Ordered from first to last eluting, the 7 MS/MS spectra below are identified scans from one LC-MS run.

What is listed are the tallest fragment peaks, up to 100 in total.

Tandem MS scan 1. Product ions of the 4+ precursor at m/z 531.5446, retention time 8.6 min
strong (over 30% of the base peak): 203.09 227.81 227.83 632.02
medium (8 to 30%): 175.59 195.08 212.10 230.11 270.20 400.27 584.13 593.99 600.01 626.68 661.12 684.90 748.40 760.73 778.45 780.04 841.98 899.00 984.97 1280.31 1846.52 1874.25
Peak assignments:
y16(3+): 632.02
y14(2+): 841.98
b2: 230.11
y3: 400.27
b2-H2O: 212.10
y15(2+): 899.00
y11(2+): 684.90
Top candidate: TQPNQSVKLEVLRDDKPR
Confidence: fairly high, 90%
Modified residues: none; Monoisotopic mass: 2122.1495 Da; Intensity explained: 37%

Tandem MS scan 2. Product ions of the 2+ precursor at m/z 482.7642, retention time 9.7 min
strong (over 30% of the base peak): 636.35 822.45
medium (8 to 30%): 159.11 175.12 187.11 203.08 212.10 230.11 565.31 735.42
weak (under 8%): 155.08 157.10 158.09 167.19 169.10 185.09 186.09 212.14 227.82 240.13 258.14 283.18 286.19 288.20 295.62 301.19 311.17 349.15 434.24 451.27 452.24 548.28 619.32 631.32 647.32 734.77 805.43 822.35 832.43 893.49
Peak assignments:
y5: 636.35
y7: 822.45
internal SV-CO: 159.11
y4: 565.31
y6: 735.42
b3-H2O: 212.10
internal SV: 187.11
y1: 175.12
b3: 230.11
internal ASV-H2O: 240.13
b4-H2O: 311.17
y3: 451.27
y8: 893.49
y4-NH3: 548.28
y5-NH3: 619.32
internal ASV: 258.14
internal ANY: 349.15
y2: 288.20
internal AN: 186.09
y3-NH3: 434.24
y7-NH3: 805.43
y1-NH3: 158.09
internal SV-H2O: 169.10
Top candidate: AASVANYLR
Confidence: high, 99%
Modified residues: none; Monoisotopic mass: 963.5138 Da; Intensity explained: 87%

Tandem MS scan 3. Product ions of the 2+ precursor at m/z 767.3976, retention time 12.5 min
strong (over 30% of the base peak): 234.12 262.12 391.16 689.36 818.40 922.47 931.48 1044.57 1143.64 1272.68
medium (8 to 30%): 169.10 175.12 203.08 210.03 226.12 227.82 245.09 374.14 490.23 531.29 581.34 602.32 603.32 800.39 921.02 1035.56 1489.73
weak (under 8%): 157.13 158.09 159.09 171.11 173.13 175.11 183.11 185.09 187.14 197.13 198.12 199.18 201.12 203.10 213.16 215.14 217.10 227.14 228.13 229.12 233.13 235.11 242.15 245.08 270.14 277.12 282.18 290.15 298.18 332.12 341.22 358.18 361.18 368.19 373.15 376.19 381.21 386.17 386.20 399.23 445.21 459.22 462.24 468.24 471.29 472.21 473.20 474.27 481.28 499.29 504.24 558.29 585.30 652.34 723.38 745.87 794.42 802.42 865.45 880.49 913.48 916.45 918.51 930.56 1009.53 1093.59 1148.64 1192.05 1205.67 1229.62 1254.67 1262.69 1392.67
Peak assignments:
y10: 1044.57
y9: 931.48
b3: 391.16
y8: 818.40
b2: 262.12
a2: 234.12
y11: 1143.64
y7: 689.36
y12: 1272.68
y1: 175.12
b4: 490.23
y5: 531.29
b5: 603.32
b2-NH3: 245.09
y6: 602.32
y8-H2O: 800.39
b3-NH3: 374.14
internal EV-CO: 201.12
internal FE: 277.12
internal EV: 229.12
b4-NH3: 473.20
y3: 361.18
internal FEV: 376.19
b3-H2O: 373.15
y4: 474.27
a4: 462.24
y1-NH3: 158.09
y12-H2O: 1254.67
y2: 290.15
y9-H2O: 913.48
internal VL: 213.16
internal AGL: 242.15
b5-H2O: 585.30
internal FEV-H2O: 358.18
internal GL: 171.11
Top candidate: NFEVLIESAGLADR
Confidence: high, 99%
Modified residues: none; Monoisotopic mass: 1532.7835 Da; Intensity explained: 66%
Likely also present: SALGGLIGAAAGYGLSR (2+), giving b5 386.20, b6 499.29, y6 652.34, y7 723.38, y8 794.42, y9 865.45, y10 922.47, y11 1035.56, y12 1148.64, y13 1205.67, y14 1262.69

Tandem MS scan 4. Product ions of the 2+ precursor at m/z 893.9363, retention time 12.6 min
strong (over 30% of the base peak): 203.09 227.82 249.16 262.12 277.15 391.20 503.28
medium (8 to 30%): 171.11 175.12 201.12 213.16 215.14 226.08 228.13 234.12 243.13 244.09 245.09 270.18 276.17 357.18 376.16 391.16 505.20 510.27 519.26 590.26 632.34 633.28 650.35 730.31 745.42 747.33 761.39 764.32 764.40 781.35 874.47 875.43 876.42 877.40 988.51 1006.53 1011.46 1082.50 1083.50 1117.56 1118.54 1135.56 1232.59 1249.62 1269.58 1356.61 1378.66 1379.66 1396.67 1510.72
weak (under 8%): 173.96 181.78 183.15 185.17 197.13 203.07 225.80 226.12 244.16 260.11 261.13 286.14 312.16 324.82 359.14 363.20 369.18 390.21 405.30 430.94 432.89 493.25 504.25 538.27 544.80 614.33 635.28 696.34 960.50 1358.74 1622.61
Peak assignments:
a2: 249.16
b3: 391.20
b2: 277.15
y4: 503.28
internal NF: 262.12
y2-H2O: 244.09
internal NF-CO: 234.12
y8: 1006.53
y5-H2O: 632.34
y5: 650.35
internal EI-CO: 215.14
internal NFNE: 505.20
internal FK: 276.17
y9: 1135.56
y10: 1249.62
y6: 764.40
internal NFN: 376.16
b7-H2O: 876.42
b6: 781.35
internal EI: 243.13
internal LN: 228.13
y11-NH3: 1379.66
y10-NH3: 1232.59
y3-H2O: 357.18
b6-NH3: 764.32
internal FNE: 391.16
y7-H2O: 875.43
y8-H2O: 988.51
y9-H2O: 1117.56
y12: 1510.72
y9-NH3: 1118.54
y11: 1396.67
y11-H2O: 1378.66
b7-NH3: 877.40
internal ENFK: 519.26
internal FNEI: 504.25
b4: 538.27
b5-NH3: 635.28
a3: 363.20
internal NFK: 390.21
Top candidate: YLNFNEIENFKLEN
Confidence: high, 99%
Modified residues: none; Monoisotopic mass: 1785.8574 Da; Intensity explained: 59%

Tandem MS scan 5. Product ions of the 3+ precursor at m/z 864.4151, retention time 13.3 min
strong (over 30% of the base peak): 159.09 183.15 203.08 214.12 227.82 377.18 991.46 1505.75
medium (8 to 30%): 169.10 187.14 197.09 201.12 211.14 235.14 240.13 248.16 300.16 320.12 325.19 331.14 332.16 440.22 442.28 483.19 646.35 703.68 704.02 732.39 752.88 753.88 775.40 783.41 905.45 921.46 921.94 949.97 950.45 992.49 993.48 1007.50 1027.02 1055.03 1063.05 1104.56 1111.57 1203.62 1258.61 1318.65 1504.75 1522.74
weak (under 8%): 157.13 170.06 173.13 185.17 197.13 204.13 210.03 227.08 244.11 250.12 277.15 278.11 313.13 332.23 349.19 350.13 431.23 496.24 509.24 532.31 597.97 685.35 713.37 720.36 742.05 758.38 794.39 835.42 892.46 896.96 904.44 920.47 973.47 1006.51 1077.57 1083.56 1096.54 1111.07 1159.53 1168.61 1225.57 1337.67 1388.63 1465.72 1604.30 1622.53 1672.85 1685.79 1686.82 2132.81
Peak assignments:
y10: 991.46
Imm-W: 159.09
y11: 1104.56
y7: 646.35
y15: 1522.74
b3: 331.14
y12: 1203.62
internal DAL: 300.16
y13: 1318.65
y15-H2O(2+): 752.88
y8: 775.40
internal GFD: 320.12
internal YGFD: 483.19
y2: 204.13
y14: 1465.72
y16: 1685.79
b2: 244.11
b3-H2O: 313.13
internal YDA: 350.13
b12: 1388.63
y3: 332.23
y9: 904.44
y5: 532.31
y10(2+): 496.24
Top candidate: WGSLYDALYGFDVISEEGGAEKGK
Confidence: high, 99%
Modified residues: none; Monoisotopic mass: 2590.2227 Da; Intensity explained: 23%

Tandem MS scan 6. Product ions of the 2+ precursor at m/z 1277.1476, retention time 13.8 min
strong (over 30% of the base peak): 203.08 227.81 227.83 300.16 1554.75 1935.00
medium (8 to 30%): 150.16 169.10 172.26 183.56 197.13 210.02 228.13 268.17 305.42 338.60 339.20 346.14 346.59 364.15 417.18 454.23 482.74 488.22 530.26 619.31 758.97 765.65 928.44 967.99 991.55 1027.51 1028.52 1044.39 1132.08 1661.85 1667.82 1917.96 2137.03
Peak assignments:
y17: 1935.00
y13: 1554.75
b3: 300.16
internal PAV: 268.17
y14: 1667.82
y7: 928.44
y17(2+): 967.99
internal APAV: 339.20
internal DFT-H2O: 346.14
y8 13C: 1028.52
b5-H2O: 530.26
internal DFT: 364.15
y17-NH3: 1917.96
y8: 1027.51
b6: 619.31
Top candidate: ALDFTAPAVLGNNEIVEDFNLYK
Confidence: fairly high, 90%
Modified residues: none; Monoisotopic mass: 2552.2799 Da; Intensity explained: 39%

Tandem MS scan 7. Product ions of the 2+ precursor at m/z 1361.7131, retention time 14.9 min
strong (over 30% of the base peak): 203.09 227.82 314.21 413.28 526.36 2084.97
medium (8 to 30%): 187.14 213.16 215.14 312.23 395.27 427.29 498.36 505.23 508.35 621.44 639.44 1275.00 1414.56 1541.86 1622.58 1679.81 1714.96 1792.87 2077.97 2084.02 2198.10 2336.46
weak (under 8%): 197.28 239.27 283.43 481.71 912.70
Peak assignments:
b4: 413.28
b5: 526.36
b3: 314.21
b5-H2O: 508.35
y19: 2084.02
b2: 215.14
b6: 639.44
a2: 187.14
b4-H2O: 395.27
internal IVV: 312.23
b6-H2O: 621.44
internal LFED: 505.23
a5: 498.36
b16: 1714.96
Top candidate: TIVVILPDAGERYLSSVLFEDISAD
Confidence: fairly high, 90%
Modified residues: none; Monoisotopic mass: 2721.4113 Da; Intensity explained: 44%

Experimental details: Digested with trypsin. The experiment used Orbitrap Exploris 240 as its mass spectrometer.